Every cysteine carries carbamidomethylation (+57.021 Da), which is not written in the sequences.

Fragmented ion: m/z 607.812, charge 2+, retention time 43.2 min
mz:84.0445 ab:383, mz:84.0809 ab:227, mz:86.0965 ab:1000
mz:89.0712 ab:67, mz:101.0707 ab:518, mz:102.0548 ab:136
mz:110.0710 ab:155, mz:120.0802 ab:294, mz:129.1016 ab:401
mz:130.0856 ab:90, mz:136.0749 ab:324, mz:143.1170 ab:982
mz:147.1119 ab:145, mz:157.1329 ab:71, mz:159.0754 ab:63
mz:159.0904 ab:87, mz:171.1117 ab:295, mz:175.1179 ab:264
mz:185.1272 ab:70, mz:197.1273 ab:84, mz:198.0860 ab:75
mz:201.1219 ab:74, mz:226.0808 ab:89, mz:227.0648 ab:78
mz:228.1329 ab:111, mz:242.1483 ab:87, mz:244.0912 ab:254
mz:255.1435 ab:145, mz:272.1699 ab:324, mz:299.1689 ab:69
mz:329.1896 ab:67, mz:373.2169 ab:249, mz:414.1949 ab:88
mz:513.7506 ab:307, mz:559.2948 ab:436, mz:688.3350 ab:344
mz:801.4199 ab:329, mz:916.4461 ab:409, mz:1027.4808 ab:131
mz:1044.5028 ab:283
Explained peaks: 175.1179 [y1 +R], 272.1699 [y2 +P], 373.2169 [y3 +T], 559.2948 [y4 +W], 688.3350 [y5 +E], 801.4199 [y6 +L], 916.4461 [y7 +D], 1044.5028 [y8 +Q], 171.1117 [b2 +AV], 299.1689 [b3 +Q], 414.1949 [b4 +D], 255.1435 [y2-NH3], 1027.4808 [y8-NH3], 513.7506 [y8-H2O 2+], 143.1170 [a2], 228.1329 [internal-VQ], 244.0912 [internal-QD], 84.0445 [immonium E-H2O], 86.0965 [immonium L/I], 101.0707 [immonium Q], 102.0548 [immonium E], 159.0904 [immonium W]
Rank 1: AVQDLEWTPR (very strong, 99%)
Chemical formula: C54H83N15O17 | Backbone bonds with an ion: 8 of 9 | Organism: Phaeodactylum tricornutum | Neutral mass: 1213.609 Da

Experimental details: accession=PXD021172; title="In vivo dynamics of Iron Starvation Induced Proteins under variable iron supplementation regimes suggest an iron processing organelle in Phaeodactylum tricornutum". Organism of origin: Phaeodactylum tricornutum. Conditions of this sample: material: cells. The protease here was trypsin. Instrument used: Q Exactive Plus.